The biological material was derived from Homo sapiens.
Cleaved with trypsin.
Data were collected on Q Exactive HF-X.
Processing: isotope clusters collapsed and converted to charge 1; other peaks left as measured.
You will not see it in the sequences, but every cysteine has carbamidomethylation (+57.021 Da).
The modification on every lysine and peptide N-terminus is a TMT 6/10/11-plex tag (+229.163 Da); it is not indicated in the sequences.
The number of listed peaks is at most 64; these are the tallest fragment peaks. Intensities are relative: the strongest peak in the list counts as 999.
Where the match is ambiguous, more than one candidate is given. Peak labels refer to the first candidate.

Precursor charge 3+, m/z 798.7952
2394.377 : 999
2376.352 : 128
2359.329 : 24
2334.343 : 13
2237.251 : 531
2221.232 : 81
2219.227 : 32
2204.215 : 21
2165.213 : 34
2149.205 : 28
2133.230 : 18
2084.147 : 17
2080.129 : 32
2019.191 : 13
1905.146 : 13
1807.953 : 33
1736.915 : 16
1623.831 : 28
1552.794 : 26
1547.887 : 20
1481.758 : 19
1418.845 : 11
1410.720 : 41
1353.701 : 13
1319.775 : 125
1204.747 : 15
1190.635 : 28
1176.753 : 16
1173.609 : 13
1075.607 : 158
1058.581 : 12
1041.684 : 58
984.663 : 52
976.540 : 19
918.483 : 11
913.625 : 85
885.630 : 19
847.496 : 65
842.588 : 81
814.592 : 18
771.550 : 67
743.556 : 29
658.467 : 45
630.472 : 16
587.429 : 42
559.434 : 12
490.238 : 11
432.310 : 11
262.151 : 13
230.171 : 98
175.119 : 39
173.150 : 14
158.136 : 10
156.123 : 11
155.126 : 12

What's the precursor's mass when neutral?
The calculation (m/z − 1.00728) × 3 returns 2393.364 Da.

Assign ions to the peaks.
| m/z | ion |
|---|---|
| 175.119 | y1 |
| 262.151 | y2 |
| 490.238 | y4 |
| 847.496 | y5 |
| 976.540 | y6 |
| 1075.607 | y7 |
| 1190.635 | y8 |
| 1353.701 | y9 |
| 1410.720 | y10 |
| 1481.758 | y11 |
| 1552.794 | y12 |
| 1623.831 | y13 |
| 1736.915 | y14 |
| 1807.953 | y15 |
| 587.429 | b1 |
| 658.467 | b2 |
| 771.550 | b3 |
| 842.588 | b4 |
| 913.625 | b5 |
| 984.663 | b6 |
| 1041.684 | b7 |
| 1204.747 | b8 |
| 1319.775 | b9 |
| 1418.845 | b10 |
| 1547.887 | b11 |
| 1905.146 | b12 |
| 2019.191 | b13 |
| 2133.230 | b14 |
| 1058.581 | y7-NH3 |
| 1173.609 | y8-NH3 |
| 559.434 | a1 |
| 630.472 | a2 |
| 743.556 | a3 |
| 814.592 | a4 |
| 885.630 | a5 |
| 1176.753 | a8 |
| 2394.377 | parent |
| 230.171 | intact tag |

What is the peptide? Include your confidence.
KALAAAGYDVEKNNSR (confidence 0.99)

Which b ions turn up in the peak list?
b1, b2, b3, b4, b5, b6, b7, b8, b9, b10, b11, b12, b13 and b14.